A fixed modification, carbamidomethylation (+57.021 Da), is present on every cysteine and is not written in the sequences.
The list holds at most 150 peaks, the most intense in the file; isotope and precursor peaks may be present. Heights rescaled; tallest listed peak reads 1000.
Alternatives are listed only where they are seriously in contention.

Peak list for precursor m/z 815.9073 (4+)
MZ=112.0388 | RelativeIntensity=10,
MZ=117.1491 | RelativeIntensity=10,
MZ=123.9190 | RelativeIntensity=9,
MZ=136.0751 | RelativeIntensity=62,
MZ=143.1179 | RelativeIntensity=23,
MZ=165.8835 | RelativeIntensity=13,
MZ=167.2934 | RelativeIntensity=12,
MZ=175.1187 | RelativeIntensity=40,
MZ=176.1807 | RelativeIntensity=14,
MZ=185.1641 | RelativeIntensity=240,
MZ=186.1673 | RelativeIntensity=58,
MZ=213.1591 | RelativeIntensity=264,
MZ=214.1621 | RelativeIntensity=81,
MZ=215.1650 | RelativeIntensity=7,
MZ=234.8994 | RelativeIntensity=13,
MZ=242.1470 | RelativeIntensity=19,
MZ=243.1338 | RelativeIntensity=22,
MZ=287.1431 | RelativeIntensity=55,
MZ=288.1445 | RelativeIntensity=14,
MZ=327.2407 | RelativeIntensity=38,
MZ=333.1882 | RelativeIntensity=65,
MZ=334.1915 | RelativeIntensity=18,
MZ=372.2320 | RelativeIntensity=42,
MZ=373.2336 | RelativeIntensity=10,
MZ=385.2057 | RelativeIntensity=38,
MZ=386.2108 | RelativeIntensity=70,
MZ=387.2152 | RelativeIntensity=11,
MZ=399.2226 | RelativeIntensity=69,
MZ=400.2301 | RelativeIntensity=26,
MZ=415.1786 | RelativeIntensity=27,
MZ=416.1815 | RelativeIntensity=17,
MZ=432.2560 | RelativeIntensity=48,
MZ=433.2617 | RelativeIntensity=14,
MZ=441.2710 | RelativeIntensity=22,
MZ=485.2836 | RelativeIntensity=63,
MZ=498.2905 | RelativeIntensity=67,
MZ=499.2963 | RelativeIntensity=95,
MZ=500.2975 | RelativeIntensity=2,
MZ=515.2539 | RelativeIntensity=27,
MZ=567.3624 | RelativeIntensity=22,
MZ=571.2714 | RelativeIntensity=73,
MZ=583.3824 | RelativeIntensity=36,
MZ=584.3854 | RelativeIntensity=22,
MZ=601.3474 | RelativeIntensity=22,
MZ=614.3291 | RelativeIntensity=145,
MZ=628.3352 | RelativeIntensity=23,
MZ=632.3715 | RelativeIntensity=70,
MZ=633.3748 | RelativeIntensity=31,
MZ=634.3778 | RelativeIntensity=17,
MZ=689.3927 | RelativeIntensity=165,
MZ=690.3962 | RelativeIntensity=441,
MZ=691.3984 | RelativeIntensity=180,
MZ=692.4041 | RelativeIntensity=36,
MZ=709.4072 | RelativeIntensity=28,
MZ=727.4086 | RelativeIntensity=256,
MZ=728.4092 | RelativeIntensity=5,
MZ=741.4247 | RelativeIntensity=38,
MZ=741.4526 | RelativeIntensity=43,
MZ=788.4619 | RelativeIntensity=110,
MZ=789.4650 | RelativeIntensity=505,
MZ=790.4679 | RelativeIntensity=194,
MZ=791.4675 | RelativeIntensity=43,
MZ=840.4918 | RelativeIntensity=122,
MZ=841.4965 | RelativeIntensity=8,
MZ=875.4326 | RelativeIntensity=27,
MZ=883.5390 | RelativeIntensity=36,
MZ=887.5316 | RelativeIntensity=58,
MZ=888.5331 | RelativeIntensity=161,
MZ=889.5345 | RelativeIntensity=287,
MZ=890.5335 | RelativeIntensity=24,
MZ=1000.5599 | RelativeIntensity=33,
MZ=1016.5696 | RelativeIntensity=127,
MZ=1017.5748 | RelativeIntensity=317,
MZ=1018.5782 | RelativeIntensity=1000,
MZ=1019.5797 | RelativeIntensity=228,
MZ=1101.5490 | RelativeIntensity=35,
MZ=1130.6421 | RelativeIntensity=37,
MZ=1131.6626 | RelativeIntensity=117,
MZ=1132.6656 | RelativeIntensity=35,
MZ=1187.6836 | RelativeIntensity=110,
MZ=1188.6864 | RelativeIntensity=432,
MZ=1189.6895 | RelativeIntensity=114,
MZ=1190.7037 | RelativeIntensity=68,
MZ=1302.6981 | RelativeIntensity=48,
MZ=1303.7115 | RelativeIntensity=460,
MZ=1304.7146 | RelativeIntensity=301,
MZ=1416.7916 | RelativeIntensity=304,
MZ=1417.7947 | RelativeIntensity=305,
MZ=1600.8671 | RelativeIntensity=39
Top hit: ALGIEGGCNVQLALDPHSFDYYIIEVNPR (90%)
Modifications: only the fixed ones; Chemical formula: C146H222N38O45S; Theoretical neutral mass: 3259.5972 Da; Precursor mass error: +0.9 ppm; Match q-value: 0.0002; From protein: Carbamoyl phosphate synthase large chain (carB, P63739); Position in protein: 274-302; Residues the ladder does not order: A1-G3, I4-D15, P16-Y22, N27-P28
Fragment annotation: 175.1187: y1; 386.2108: y3; 485.2836: y4; 614.3291: y5; 727.4086: y6; 840.4918: y7; 875.4326: y14^2; 242.1470: b3; 136.0751: imm. Y; 387.2152: y3 13C; 728.4092: y6 13C; 841.4965: y7 13C

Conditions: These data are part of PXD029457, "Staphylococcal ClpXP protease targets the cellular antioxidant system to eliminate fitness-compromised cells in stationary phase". The sample was prepared from Staphylococcus aureus. Protein cleavage by trypsin. Spectra were acquired on Orbitrap Fusion Lumos.